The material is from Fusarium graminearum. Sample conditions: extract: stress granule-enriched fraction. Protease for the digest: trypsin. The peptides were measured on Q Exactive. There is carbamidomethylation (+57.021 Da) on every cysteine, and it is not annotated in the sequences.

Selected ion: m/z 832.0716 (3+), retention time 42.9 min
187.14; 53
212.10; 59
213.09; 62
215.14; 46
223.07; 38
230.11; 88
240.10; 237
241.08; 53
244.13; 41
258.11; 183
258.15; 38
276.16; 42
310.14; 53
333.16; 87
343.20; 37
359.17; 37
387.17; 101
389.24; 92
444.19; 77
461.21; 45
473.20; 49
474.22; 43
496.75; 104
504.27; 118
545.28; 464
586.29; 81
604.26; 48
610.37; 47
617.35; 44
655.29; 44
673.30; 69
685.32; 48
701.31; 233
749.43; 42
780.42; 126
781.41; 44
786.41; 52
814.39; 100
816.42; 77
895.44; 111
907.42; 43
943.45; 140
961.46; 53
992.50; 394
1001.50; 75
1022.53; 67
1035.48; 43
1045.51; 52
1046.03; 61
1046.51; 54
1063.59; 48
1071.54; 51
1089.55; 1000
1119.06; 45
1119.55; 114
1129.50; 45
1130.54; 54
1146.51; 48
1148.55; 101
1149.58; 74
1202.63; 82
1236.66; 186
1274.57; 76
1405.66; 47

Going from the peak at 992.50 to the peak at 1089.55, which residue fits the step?
Gap of 97.05 observed, consistent with residue mass 97.05 for proline (P).

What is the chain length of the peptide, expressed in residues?
The peptide has 21 residues.

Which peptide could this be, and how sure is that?
* EQFGQTEDKTQLPPDYIDLEK 0.99

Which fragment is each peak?
213.09 internal PD; 230.11 a2; 240.10 b2-H2O; 241.08 b2-NH3; 244.13 internal DK; 258.11 b2; 258.15 y2-H2O; 276.16 y2; 310.14 internal PPD; 333.16 internal QFG; 343.20 internal TQL; 387.17 b3-H2O; 389.24 y3; 444.19 b4-H2O; 461.21 internal QFGQ; 473.20 internal PPDY; 496.75 y8(2+); 504.27 y4; 545.28 y9(2+); 586.29 internal PPDYI; 604.26 internal PDYID; 673.30 b6-H2O; 701.31 internal PPDYID; 780.42 y6; 895.44 y7; 992.50 y8; 1071.54 y9-H2O; 1089.55 y9; 1119.06 y19(2+); 1119.55 y19(2+) M+1; 1146.51 b10-H2O; 1202.63 y10; 1274.57 b11-H2O; 1405.66 b12

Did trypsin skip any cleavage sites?
Total missed: 1 (after K9).

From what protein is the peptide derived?
BAR domain-containing protein (FUG_LOCUS511941, A0A679NUG2, Gibberella zeae), residues 37 to 57.